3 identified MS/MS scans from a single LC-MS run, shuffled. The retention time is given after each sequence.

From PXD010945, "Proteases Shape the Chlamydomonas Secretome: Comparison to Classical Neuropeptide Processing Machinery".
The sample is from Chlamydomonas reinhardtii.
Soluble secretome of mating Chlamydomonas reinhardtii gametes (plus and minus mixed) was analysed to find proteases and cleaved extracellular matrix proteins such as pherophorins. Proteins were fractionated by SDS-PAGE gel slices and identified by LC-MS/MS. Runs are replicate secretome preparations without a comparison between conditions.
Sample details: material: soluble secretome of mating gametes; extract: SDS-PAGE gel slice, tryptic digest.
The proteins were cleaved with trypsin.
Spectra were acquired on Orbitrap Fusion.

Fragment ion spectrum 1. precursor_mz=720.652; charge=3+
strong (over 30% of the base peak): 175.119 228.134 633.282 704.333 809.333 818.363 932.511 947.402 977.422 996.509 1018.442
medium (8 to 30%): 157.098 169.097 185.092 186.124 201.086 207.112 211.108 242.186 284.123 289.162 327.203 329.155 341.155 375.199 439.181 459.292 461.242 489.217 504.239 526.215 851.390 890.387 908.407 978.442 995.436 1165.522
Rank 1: SPPEDPADVSFAEGQEEAER
P(correct): 99%
Not ruled out: nothing close
Peak assignments: a2 = 157.10, int PA = 169.10, y1 = 175.12, b2 = 185.09, int AE = 201.09, int DPA = 284.12, y3 = 375.20, int PPED = 439.18, y4 = 504.24, b5 = 526.22, y5 = 633.28, b8 = 809.33, y7 = 818.36, b9-H2O = 890.39, b9 = 908.41, y8 = 947.40, b10-H2O = 977.42, b10 = 995.44, y9 = 1018.44, y10 = 1165.52
Elution time: 75.8 minutes

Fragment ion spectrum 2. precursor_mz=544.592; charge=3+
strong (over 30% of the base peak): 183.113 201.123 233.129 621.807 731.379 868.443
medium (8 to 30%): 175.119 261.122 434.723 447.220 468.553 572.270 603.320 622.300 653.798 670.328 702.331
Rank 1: EVPYM(+15.99)QHQNSNLR
P(correct): 99%
Not ruled out: nothing close
Peak assignments: y1 = 175.12, a2 = 201.12, int PY-CO = 233.13, int PY = 261.12, y7++ = 434.72, y11+++ = 468.55, y9++ = 572.27, y5 = 603.32, y10++ = 653.80, y11-CH4SO++ = 670.33, y11++ = 702.33, y6 = 731.38, y7 = 868.44
Elution time: 37.1 minutes

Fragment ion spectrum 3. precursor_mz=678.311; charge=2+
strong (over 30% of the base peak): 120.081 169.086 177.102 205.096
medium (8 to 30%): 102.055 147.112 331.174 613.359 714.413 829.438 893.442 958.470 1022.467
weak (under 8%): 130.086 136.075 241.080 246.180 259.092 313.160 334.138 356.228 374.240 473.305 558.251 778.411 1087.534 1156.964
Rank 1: GFEEDTGM(+15.99)VQVK
P(correct): 99%
Not ruled out: nothing close
Peak assignments: imm. E = 102.06, imm. F = 120.08, y1-NH3 = 130.09, y1 = 147.11, a2 = 177.10, b2 = 205.10, int EE-H2O = 241.08, y2 = 246.18, int EE = 259.09, b3 = 334.14, y3-H2O = 356.23, y3 = 374.24, y4 = 473.31, y6-CH4SO = 613.36, y7-CH4SO = 714.41, y7 = 778.41, y8-CH4SO = 829.44, y8 = 893.44, y9 = 1022.47
Elution time: 55.4 minutes